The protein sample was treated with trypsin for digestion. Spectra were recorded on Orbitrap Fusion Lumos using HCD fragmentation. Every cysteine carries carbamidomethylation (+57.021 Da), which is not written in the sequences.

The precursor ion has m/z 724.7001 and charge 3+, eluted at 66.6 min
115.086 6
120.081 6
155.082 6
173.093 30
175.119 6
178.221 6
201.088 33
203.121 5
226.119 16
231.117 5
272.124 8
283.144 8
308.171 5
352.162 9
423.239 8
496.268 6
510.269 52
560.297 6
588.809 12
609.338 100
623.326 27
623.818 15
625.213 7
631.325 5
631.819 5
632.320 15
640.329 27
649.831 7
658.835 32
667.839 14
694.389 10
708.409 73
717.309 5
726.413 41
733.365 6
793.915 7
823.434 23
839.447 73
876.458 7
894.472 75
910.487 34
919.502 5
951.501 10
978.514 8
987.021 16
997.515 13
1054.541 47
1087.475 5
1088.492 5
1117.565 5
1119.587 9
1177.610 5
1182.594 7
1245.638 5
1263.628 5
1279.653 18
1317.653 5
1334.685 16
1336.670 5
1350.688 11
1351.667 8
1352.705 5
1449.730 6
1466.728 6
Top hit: not identified